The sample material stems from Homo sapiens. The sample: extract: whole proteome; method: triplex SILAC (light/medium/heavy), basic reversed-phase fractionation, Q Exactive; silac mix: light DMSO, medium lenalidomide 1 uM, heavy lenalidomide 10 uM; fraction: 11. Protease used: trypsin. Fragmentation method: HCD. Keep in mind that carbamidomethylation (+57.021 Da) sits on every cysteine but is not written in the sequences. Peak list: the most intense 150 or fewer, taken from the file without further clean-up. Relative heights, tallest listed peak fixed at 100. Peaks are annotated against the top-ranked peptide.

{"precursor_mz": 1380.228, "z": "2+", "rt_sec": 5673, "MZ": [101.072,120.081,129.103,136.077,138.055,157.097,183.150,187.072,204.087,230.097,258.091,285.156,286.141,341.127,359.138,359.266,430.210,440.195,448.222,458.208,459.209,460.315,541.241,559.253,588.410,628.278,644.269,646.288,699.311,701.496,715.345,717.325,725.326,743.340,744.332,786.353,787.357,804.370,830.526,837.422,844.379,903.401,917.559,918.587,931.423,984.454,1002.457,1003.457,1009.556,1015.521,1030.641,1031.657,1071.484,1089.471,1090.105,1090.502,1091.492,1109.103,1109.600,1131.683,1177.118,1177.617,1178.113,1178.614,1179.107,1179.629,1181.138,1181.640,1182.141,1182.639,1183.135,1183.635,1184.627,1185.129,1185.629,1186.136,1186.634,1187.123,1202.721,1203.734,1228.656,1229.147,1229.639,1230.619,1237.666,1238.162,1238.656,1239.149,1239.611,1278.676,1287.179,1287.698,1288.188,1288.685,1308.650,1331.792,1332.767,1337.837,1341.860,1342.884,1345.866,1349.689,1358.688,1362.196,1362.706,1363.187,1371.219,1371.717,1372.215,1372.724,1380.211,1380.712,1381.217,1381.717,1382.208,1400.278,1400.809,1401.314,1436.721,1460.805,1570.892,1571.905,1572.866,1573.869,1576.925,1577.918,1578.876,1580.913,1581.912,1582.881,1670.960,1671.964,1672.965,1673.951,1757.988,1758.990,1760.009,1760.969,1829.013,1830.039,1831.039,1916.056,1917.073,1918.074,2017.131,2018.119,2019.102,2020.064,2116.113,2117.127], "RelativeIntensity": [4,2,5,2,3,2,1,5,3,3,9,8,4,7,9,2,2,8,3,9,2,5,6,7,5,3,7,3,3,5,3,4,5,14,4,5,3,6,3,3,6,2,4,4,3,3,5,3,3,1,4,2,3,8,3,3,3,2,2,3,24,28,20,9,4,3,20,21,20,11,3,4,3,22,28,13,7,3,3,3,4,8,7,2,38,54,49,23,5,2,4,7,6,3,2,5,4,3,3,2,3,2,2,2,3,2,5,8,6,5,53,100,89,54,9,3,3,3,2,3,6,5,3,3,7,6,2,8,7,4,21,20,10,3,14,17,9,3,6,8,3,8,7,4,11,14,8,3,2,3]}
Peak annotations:
ion	m/z
y1-H2O	129.103
b2	187.072
PC-CO internal	230.097
PC internal	258.091
b3	286.141
PCT-H2O internal	341.127
PCT internal	359.138
y3	359.266
VPCT internal	458.208
VPCT internal M+1	459.209
y4	460.315
PCTVT internal	559.253
y5	588.410
b6	644.269
PCTVTS internal	646.288
y6	701.496
a7	715.345
b7-H2O	725.326
b7	743.340
y7	830.526
b8	844.379
y8	917.559
b9	931.423
b10-H2O	984.454
b10	1002.457
b10 M+1	1003.457
y9	1030.641
b11-H2O	1071.484
b11	1089.471
y21++	1109.103
y21++ M+1	1109.600
y10	1131.683
y11	1202.721
y11 M+1	1203.734
y23-H2O++	1228.656
y23-NH3++	1229.147
y23-NH3++ M+1	1229.639
y23++	1237.666
y23++ M+1	1238.162
y23++ M+2	1238.656
y23++ M+3	1239.149
y24-NH3++	1278.676
y24++	1287.179
y12	1331.792
parent-H2O++	1371.219
parent-H2O++ M+1	1371.717
parent-H2O++ M+2	1372.215
parent-H2O++ M+3	1372.724
y13	1460.805
y15	1670.960
y15 M+1	1671.964
y15 M+2	1672.965
y16	1757.988
y16 M+1	1758.990
y17	1829.013
y18	1916.056
y18 M+1	1917.073
y18 M+2	1918.074
y19	2017.131
y19 M+1	2018.119
Sequences that fit: {"GEVPCTVTSASPLEEATLSELKTVLK": "confident"}
Modified residues: only the fixed ones | Elemental formula: C119H203N29O43S | Calculated mass: 2758.4310 Da | Taxon: Homo sapiens | Observed mass: 2758.441 Da | Order not shown by the fragments: G1-E2, P4-C5, P12-L13, V24-K26